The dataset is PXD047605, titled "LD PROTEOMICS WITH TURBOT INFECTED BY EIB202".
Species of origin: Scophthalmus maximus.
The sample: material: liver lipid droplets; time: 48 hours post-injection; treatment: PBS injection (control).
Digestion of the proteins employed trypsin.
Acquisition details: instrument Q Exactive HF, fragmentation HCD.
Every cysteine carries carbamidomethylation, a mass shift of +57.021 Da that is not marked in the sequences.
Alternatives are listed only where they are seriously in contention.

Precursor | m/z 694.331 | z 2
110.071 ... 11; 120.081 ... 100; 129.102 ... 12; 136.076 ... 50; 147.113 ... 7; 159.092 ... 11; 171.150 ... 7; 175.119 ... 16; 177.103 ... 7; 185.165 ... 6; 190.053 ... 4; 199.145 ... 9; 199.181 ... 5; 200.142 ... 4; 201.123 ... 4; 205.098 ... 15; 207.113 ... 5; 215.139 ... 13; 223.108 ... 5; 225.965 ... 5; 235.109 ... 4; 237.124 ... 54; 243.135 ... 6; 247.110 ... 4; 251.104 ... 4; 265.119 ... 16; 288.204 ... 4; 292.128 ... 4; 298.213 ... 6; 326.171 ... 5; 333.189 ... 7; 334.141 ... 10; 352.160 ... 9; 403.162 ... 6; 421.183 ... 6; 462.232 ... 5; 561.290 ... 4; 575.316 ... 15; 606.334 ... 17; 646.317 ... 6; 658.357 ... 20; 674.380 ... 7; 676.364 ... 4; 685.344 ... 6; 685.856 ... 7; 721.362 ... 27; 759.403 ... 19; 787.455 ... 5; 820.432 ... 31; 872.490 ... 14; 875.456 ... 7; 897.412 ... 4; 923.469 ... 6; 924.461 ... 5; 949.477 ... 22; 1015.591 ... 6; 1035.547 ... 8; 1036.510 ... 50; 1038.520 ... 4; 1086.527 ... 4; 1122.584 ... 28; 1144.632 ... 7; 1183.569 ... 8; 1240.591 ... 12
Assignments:
y1 +R	175.119
y2 +L	288.204
y5 +NGF	606.334
y6 +D	721.362
y7 +V	820.432
y8 +E	949.477
y9 +S	1036.510
y10 +F	1183.569
y11 +G	1240.591
b2 +FG	205.098
b3 +F	352.160
b4-H2O	421.183
a2	177.103
p-H2O 2+	685.344
int(FS-CO)	207.113
int(FS)	235.109
int(GFS)	292.128
imm(F)	120.081
ID: FGFSEVDNGFLR
Estimated probability: 0.90
Share of listed intensity explained: 43%
Bonds covered: 9 of 11
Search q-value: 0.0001
Stretches of unproven order: N8-F10
Another precursor seems to contribute: VVVIQGDITDYNSVLEASR, charge 3, m/z 693.36; its peaks: b2 199.145, b3 298.213, y3 333.189, y4 462.232, y5 575.316, y6 674.380, y8 875.456, y9 1038.520